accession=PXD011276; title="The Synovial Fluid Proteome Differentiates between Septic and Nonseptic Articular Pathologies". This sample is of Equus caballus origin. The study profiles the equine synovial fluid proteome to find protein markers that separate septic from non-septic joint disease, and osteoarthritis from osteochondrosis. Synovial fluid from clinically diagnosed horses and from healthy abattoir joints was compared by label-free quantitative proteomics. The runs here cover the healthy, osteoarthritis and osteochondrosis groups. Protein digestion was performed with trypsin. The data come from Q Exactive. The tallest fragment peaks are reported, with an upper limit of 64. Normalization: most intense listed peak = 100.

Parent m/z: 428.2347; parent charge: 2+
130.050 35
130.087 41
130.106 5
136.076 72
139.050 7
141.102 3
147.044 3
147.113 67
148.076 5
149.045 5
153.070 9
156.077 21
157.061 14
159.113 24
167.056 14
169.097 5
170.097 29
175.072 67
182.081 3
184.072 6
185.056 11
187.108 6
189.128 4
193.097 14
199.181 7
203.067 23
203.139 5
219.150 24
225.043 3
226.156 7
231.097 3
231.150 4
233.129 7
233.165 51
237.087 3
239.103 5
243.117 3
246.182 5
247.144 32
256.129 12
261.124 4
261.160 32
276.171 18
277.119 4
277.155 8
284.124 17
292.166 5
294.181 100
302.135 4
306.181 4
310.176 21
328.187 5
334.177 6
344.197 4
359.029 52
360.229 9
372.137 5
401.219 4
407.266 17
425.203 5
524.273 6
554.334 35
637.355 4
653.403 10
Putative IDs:
1. DSVFIFK (confidence 0.99)
Modified residues: none; Theoretical neutral mass: 854.4538 Da; Mass error: +1.2 ppm; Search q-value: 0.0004; From protein: Stromelysin-1 (MMP3, Q28397); Residues: 350-356
Fragment assignments: 130.09 = y(1)-17; 147.11 = y(1); 175.07 = a(2); 185.06 = b(2)-18; 203.07 = b(2); 276.17 = y(2)-18; 277.16 = y(2)-17; 284.12 = b(3)-18; 294.18 = y(2); 302.14 = b(3); 334.18 = int(SVF); 360.23 = int(VFI); 407.27 = y(3); 554.33 = y(4); 653.40 = y(5)